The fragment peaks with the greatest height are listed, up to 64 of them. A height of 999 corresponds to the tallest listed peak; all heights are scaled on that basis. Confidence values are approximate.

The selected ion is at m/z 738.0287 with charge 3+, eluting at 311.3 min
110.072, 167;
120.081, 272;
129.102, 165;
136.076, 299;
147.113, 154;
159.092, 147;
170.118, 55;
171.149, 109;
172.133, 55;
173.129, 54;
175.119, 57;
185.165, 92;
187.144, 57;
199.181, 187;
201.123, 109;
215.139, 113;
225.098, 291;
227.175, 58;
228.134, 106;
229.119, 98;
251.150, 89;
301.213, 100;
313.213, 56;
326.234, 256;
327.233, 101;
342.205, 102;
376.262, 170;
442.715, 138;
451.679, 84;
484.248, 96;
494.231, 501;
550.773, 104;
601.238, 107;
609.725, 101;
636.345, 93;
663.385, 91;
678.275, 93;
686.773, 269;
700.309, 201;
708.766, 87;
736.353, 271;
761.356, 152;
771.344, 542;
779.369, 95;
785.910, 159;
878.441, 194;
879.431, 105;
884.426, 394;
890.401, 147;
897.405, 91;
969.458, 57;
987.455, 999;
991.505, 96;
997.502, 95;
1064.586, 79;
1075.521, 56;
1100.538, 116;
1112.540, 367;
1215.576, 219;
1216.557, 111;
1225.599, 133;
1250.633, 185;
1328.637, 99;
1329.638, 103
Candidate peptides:
1) SHNDFVAILDLPEGEHQYK: tentative
2) SHN(deam)NFVAILDLPEGEHQYK: doubtful
3) SHNN(deam)FVAILDLPEGEHQYK: doubtful
Peak labels for the first candidate: 110.072 -> immonium H, 120.081 -> immonium F, 129.102 -> y1-H2O, 136.076 -> immonium Y, 147.113 -> y1, 199.181 -> int(IL-CO), 201.123 -> int(LD-CO), 225.098 -> b2, 227.175 -> int(IL), 229.119 -> int(LD), 342.205 -> int(ILD), 442.715 -> b8(2+), 494.231 -> y8(2+), 550.773 -> y9(2+), 601.238 -> b5, 700.309 -> b6, 761.356 -> y6, 771.344 -> b7, 884.426 -> b8, 890.401 -> y7, 987.455 -> y8, 997.502 -> b9, 1100.538 -> y9, 1112.540 -> b10, 1215.576 -> y10, 1328.637 -> y11, 1329.638 -> y11 iso1

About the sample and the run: The sample derives from Homo sapiens. The protein sample was treated with trypsin for digestion. Fragment ions were generated by HCD.